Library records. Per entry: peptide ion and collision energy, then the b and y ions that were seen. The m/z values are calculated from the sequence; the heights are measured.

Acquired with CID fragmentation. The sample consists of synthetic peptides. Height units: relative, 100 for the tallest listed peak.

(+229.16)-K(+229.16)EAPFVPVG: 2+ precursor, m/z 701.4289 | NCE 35
272.160 11 y3
516.318 17 b5^2
565.852 100 b6^2
614.379 7 b7^2
615.350 2 y6
663.913 25 b8^2
686.387 1 y7
716.471 2 b2
787.508 5 b3
1031.629 4 b5
1130.697 37 b6

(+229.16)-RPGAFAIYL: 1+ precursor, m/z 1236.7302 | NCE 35
386.271 4 b1
758.451 2 b5
829.488 4 b6
851.466 7 y8
942.572 5 b7
1105.636 100 b8

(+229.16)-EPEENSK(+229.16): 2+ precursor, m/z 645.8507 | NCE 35
359.213 48 b1
376.276 8 y1
456.266 2 b2
463.308 5 y2
466.748 8 y6^2
577.351 13 y3
585.308 12 b3
706.393 15 y4
714.351 9 b4
828.394 3 b5
835.436 4 y5
915.426 6 b6
932.489 100 y6

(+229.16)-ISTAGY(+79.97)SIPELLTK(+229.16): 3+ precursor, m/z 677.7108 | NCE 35
295.707 1 y3^2
343.254 44 b1
376.276 100 y1
416.771 1 y5^2
430.286 3 b2
465.297 54 y6^2
477.323 72 y2
521.839 6 y7^2
531.334 14 b3
565.355 10 y8^2
590.407 29 y3
602.371 11 b4
659.393 81 b5
703.492 8 y4
715.381 4 y10^2
750.899 3 y11^2
801.423 6 y12^2
832.534 3 y5
844.939 3 y13^2
902.422 6 b6
929.587 40 y6
989.454 8 b7
1102.538 65 b8
1199.591 4 b9
1328.634 4 b10

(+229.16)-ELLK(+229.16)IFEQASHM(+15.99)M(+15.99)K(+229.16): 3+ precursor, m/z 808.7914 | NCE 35
376.276 7 y1
404.206 2 y4^2
471.823 1 b4^2
472.297 1 b2
523.311 2 y2
528.365 3 b5^2
547.270 1 y7^2
585.381 2 b3
601.899 4 b6^2
611.792 1 y8^2
666.421 6 b7^2
670.347 2 y3
685.326 1 y9^2
730.450 11 b8^2
741.868 1 y10^2
765.968 100 b9^2
878.014 5 b11^2
894.438 2 y5
920.497 1 y11^2
942.639 1 b4
951.532 4 b12^2
965.475 1 y6
1025.049 2 b13^2
1033.581 1 y13^2
1055.723 1 b5
1331.834 2 b7
1459.892 5 b8

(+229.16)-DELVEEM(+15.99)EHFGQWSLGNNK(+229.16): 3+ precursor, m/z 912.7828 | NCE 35
345.197 14 b1
376.276 28 y1
474.240 14 b2
490.319 14 y2
587.324 19 b3
588.322 14 y8^2
604.362 19 y3
661.383 94 y4
679.311 75 b9^2
686.392 22 b4
690.367 14 y10^2
752.845 36 b10^2
758.897 25 y11^2
774.467 42 y5
781.356 25 b11^2
815.435 33 b5
823.418 31 y12^2
845.385 100 b12^2
861.499 78 y6
896.936 3 y13^2
938.425 61 b13^2
944.477 17 b6
961.457 6 y14^2
981.941 14 b14^2
1025.978 17 y15^2
1047.578 61 y7
1066.993 11 b16^2
1075.512 14 y16^2
1091.513 8 b7
1132.054 6 y17^2
1175.637 14 y8
1181.036 19 b18^2
1196.576 3 y18^2
1220.555 19 b8
1232.658 50 y9
1357.614 6 b9
1379.727 22 y10
1504.683 3 b10
1516.786 6 y11

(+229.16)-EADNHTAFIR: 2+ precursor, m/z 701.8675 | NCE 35
288.203 8 y2
304.182 2 y5^2
359.213 16 b1
398.693 7 b5^2
430.250 10 b2
435.271 5 y3
449.217 14 b6^2
484.735 20 b7^2
506.309 9 y4
522.765 4 y9^2
545.277 93 b3
558.270 25 b8^2
607.356 10 y5
614.812 10 b9^2
659.320 17 b4
744.415 10 y6
796.379 11 b5
858.458 100 y7
897.426 5 b6
968.464 7 b7
973.485 19 y8
1044.522 22 y9
1115.532 10 b8
1228.616 14 b9

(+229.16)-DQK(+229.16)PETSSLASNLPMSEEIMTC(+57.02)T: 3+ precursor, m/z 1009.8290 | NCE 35
345.197 9 b1
381.144 4 y3
415.760 7 b3^2
512.184 2 y4
528.808 4 b5^2
579.332 3 b6^2
622.848 5 b7^2
625.268 2 y5
666.364 5 b8^2
722.906 13 b9^2
754.311 2 y6
758.425 32 b10^2
801.941 16 b11^2
830.514 5 b3
858.962 19 b12^2
883.354 19 y7
915.504 100 b13^2
927.566 2 b4
964.030 28 b14^2
970.386 27 y8
1029.551 9 b15^2
1056.609 1 b5
1073.067 5 b16^2
1101.426 2 y9
1137.588 5 b17^2
1157.657 2 b6
1198.479 47 y10
1202.109 20 b18^2
1258.651 32 b19^2
1278.116 1 y21^2
1311.563 5 y11
1324.172 5 b20^2
1342.145 5 y22^2
1374.695 27 b21^2
1425.606 2 y12
1454.711 1 b22^2
1512.638 5 y13
1583.675 1 y14
1971.871 1 y18

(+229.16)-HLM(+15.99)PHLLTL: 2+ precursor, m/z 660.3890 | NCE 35
233.150 1 y2
367.229 2 b1
431.234 43 b5^2
480.313 4 b2
487.776 70 b6^2
544.318 100 b7^2
594.842 25 b8^2
596.377 3 y5
627.349 27 b3
693.429 11 y6
840.465 1 y7
861.460 8 b5
953.549 2 y8
974.544 3 b6

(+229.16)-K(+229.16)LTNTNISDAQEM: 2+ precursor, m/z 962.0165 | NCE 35
565.850 14 b6^2
622.392 14 b7^2
665.908 9 b8^2
680.256 1 y6
700.512 1 b2
723.422 100 b9^2
758.940 24 b10^2
801.560 4 b3
822.970 53 b11^2
887.491 65 b12^2
915.603 2 b4
1016.650 3 b5
1130.693 5 b6
1243.777 9 b7
1330.809 3 b8
1445.836 3 b9
1516.874 4 b10

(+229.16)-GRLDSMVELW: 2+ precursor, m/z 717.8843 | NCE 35
443.293 7 b2
494.776 13 b7^2
546.292 13 y4
559.297 100 b8^2
615.839 93 b9^2
671.404 20 b4
988.545 7 b7
1117.587 13 b8

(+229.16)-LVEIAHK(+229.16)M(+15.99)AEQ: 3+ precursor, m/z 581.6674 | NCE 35
343.254 12 b1
442.323 8 b2
446.776 29 b6^2
494.192 12 y4
494.758 54 y6^2
530.276 12 y7^2
571.365 46 b3
625.405 100 b7^2
651.340 8 y9^2
684.449 38 b4
698.923 12 b8^2
700.874 29 y10^2
734.442 17 b9^2
755.486 79 b5
798.963 38 b10^2
851.449 29 y5
892.545 4 b6
988.508 8 y6